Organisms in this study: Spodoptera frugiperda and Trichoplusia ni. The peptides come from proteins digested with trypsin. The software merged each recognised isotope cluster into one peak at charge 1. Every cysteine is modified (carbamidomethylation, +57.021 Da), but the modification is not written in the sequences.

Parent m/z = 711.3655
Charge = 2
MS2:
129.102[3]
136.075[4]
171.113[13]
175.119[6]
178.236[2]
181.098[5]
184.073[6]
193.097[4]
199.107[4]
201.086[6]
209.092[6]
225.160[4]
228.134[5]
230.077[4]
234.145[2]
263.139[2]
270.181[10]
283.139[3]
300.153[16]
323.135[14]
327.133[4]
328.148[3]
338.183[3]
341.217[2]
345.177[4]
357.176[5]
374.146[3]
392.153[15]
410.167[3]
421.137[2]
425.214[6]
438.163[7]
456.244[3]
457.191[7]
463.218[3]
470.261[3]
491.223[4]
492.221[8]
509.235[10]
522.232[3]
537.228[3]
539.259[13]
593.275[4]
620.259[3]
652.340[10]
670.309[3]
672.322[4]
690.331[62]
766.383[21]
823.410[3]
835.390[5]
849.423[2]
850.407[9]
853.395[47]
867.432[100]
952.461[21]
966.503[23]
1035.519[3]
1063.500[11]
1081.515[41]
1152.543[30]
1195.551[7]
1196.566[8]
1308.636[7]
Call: IGVAEVYPTEESK, 0.90
Modified residues: none
Calculated mass: 1420.7086 Da
Explained intensity: 50%
Cleavages seen: 9 of 12
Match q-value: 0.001
Source protein: Nucleolin-like (LOC113493677, A0A7E5VGX7)
Species: Trichoplusia ni
Precursor neutral mass: 1420.716 Da
Order not shown by the fragments: T9-E11, S12-K13
Assigned peaks:
- y6, 690.33
- y7, 853.40
- y9, 1081.52
- y10, 1152.54
- y8, 952.46
- int. VAE, 300.15
- b2, 171.11
- y9-H2O, 1063.50
- b3, 270.18
- int. PTEE, 457.19
- y12, 1308.64
- int. AE, 201.09
- y7-H2O, 835.39
- int. PT-H2O, 181.10
- int. GVAE, 357.18
- int. GVA, 228.13
- int. PT, 199.11
- imm(Y), 136.08
- y6-H2O, 672.32
- y3-H2O, 345.18
- y5, 593.28
- b5, 470.26
- int. PTE, 328.15
- y1-H2O, 129.10
- int. AEVY, 463.22
- y2, 234.15
- b4, 341.22
- int. VY, 263.14